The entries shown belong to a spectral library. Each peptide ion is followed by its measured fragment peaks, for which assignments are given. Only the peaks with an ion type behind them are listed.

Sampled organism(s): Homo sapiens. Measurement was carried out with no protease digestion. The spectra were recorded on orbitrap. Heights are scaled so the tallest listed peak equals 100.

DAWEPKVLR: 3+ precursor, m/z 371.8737
84.082 : 4 immonium K-NH3
86.097 : 5 immonium L/I
88.040 : 9 a1
159.077 : 42 a2
159.092 : 15 immonium W
175.120 : 9 y1
187.071 : 7 b2
226.155 : 5 internal-PK
258.125 : 4 internal-AW
258.186 : 1 y4++
288.136 : 5 internal-WE-CO
288.204 : 6 y2
316.129 : 6 internal-WE
387.273 : 14 y3
455.762 : 1 y7-NH3++
499.796 : 1 y8++
515.367 : 9 y4
595.392 : 2 y5-NH3
612.420 : 100 y5
723.452 : 42 y6-H2O
741.466 : 6 y6
927.542 : 12 y7
Certainty: 0.99

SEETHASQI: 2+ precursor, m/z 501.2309
84.045 : 24 immonium E-H2O
86.097 : 95 immonium L/I
101.072 : 22 immonium Q
102.056 : 21 immonium E
110.072 : 21 immonium H
132.103 : 37 y1
189.088 : 100 a2
199.071 : 6 b2-H2O
217.083 : 76 b2
242.151 : 9 y2-H2O
243.134 : 14 y2-NH3
350.145 : 10 internal-ETH-H2O
368.157 : 12 internal-ETH
439.195 : 25 internal-ETHA
584.235 : 10 b5
637.261 : 8 b6-H2O
655.273 : 22 b6
656.338 : 7 y6
724.291 : 13 b7-H2O
742.302 : 19 b7
768.355 : 17 y7-NH3
785.380 : 14 y7
852.344 : 14 b8-H2O
870.362 : 11 b8
Certainty: 0.99

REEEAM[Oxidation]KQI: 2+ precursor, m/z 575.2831
84.044 : 7 immonium E-H2O
84.082 : 13 immonium K-NH3
86.097 : 3 immonium L/I
101.072 : 21 immonium Q
242.150 : 27 y2-H2O
243.134 : 22 y2-NH3
260.161 : 12 y2
381.658 : 1 b6++
388.257 : 7 y3
415.194 : 3 b3
516.243 : 1 a4
544.238 : 12 b4
566.279 : 4 precursor-H2O++
587.276 : 2 a5
615.276 : 22 b5
698.313 : 21 b6-CH4SO
762.310 : 55 b6
826.408 : 90 b7-CH4SO
890.408 : 59 b7
954.464 : 69 b8-CH4SO
1000.454 : 56 b8-H2O
1018.463 : 66 b8
1149.558 : 100 precursor
Certainty: 0.99

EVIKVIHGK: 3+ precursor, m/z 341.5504
72.082 : 29 immonium V
84.045 : 12 immonium E-H2O
84.081 : 43 immonium K-NH3
86.097 : 100 immonium L/I
102.055 : 9 a1
110.072 : 28 immonium H
129.103 : 79 y1-H2O
130.087 : 3 y1-NH3
147.113 : 4 y1
171.100 : 8 y3++
186.124 : 4 y2-H2O
187.107 : 3 y2-NH3
201.125 : 18 a2
204.134 : 20 y2
211.108 : 4 b2-H2O
229.119 : 3 b2
265.514 : 5 y7+++
298.536 : 2 y8+++
350.217 : 7 internal-VIH
452.288 : 4 b4-H2O
454.277 : 20 y4
478.312 : 3 internal-KVIH
536.323 : 3 y5-NH3
551.355 : 28 b5-H2O
553.346 : 40 y5
664.415 : 23 y6-NH3
664.437 : 5 b6-H2O
681.443 : 29 y6
794.528 : 16 y7
876.534 : 7 b8
Certainty: 0.99